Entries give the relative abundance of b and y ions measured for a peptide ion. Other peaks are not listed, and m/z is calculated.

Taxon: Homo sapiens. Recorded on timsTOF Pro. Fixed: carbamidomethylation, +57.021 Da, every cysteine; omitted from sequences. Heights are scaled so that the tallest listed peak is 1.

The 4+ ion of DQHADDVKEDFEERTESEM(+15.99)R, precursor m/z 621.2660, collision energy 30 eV
787.325,1.00 <y12++> / 591.756,0.65 <y9++> / 682.243,0.57 <b6> / 722.804,0.56 <y11++> / 381.152,0.52 <b3> / 455.207,0.51 <b8++> / 527.235,0.46 <y8++> / 909.406,0.43 <b8>
519.728,0.40 <b9++> / 857.869,0.39 <b14++> / 851.373,0.36 <y13++> / 665.291,0.35 <y10++> / 538.229,0.32 <y4> / 452.189,0.32 <b4> / 322.154,0.30 <y2> / 768.319,0.30 <y6>
1016.430,0.28 <b17++> / 567.216,0.27 <b5> / 715.297,0.23 <b12++> / 781.311,0.23 <b7> / 244.093,0.21 <b2>

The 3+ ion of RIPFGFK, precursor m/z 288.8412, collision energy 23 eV
514.314,1.00 <b4> / 351.203,0.94 <y3> / 270.192,0.91 <b2> / 498.271,0.64 <y4> / 294.181,0.55 <y2>

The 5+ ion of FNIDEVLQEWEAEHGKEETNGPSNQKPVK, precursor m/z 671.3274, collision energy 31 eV
477.772,1.00 <y9++> / 262.119,0.96 <b2> / 875.448,0.96 <y16++> / 975.487,0.93 <y18++> / 471.329,0.78 <y4> / 343.234,0.70 <y3> / 1133.048,0.65 <y20++> / 490.230,0.62 <b4>
619.272,0.60 <b5> / 375.203,0.58 <b3> / 1197.570,0.56 <y21++> / 939.969,0.55 <y17++> / 585.317,0.53 <y11++> / 713.430,0.50 <y6> / 806.918,0.46 <y15++> / 954.537,0.43 <y9>
718.341,0.40 <b6> / 1068.580,0.29 <y10> / 599.388,0.27 <y5> / 959.483,0.24 <b8>

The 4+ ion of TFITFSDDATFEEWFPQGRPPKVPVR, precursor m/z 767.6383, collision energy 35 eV
689.409,1.00 <y12++> / 615.875,0.81 <y11++> / 782.449,0.74 <y13++> / 1303.145,0.68 <y22++> / 846.970,0.59 <y14++> / 1186.095,0.48 <y20++> / 792.509,0.45 <y7> / 463.255,0.39 <b4>
249.123,0.39 <b2> / 911.492,0.38 <y15++> / 1128.582,0.36 <y19++> / 695.456,0.34 <y6> / 1035.550,0.31 <y17++> / 1071.068,0.30 <y18++> / 1229.611,0.29 <y21++> / 362.207,0.28 <b3>
598.404,0.27 <y5> / 985.026,0.25 <y16++> / 371.240,0.23 <y3> / 1099.494,0.22 <b10> / 927.409,0.18 <b8> / 1353.669,0.14 <y23++> / 1504.648,0.13 <b13> / 697.356,0.10 <b6>
998.447,0.08 <b9> / 503.319,0.04 <y9++>

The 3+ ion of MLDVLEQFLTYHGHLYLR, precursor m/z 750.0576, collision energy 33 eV
459.227,1.00 <b4> / 838.931,0.97 <y13++> / 451.266,0.53 <y3> / 245.132,0.52 <b2> / 636.846,0.51 <y10++> / 895.473,0.48 <y14++> / 1002.521,0.47 <y16++> / 774.410,0.45 <y12++>
710.380,0.44 <y11++> / 895.490,0.43 <y7> / 945.007,0.43 <y15++> / 572.311,0.42 <b5> / 580.304,0.42 <y9++> / 1058.553,0.40 <y8> / 701.409,0.35 <y5> / 360.159,0.34 <b3>
899.453,0.34 <b15++> / 758.431,0.24 <y6> / 701.354,0.23 <b6> / 564.350,0.23 <y4> / 1159.601,0.22 <y9> / 1272.685,0.20 <y10> / 1059.062,0.14 <y17++>

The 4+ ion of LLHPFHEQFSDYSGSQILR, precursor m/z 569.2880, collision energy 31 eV
676.325,1.00 <b11++> / 616.378,0.79 <y5> / 364.234,0.62 <b3> / 874.457,0.54 <b7> / 673.399,0.44 <y6> / 529.346,0.42 <y4> / 401.287,0.36 <y3>

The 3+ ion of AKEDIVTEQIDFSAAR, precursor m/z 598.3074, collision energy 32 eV
666.321,1.00 <y6> / 443.729,0.79 <b8++> / 404.225,0.73 <y4> / 551.294,0.65 <y5> / 1014.510,0.56 <b9> / 779.405,0.48 <y7> / 757.409,0.46 <b7> / 1242.621,0.44 <b11>
695.348,0.42 <b12++> / 557.293,0.42 <b5> / 907.463,0.40 <y8> / 317.193,0.40 <y3> / 444.209,0.37 <b4> / 518.757,0.37 <y9++> / 390.206,0.33 <y7++> / 507.759,0.31 <b9++>
656.361,0.23 <b6> / 886.452,0.23 <b8> / 1137.553,0.19 <y10> / 564.301,0.16 <b10++>

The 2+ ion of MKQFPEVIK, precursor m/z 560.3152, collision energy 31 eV
585.361,1.00 <y5> / 732.429,0.54 <y6> / 388.201,0.54 <b3> / 860.488,0.34 <y7> / 488.308,0.26 <y4> / 260.143,0.22 <b2> / 260.197,0.22 <y2> / 973.518,0.16 <b8>
988.583,0.14 <y8> / 761.365,0.14 <b6> / 535.270,0.13 <b4> / 860.433,0.11 <b7> / 359.265,0.08 <y3>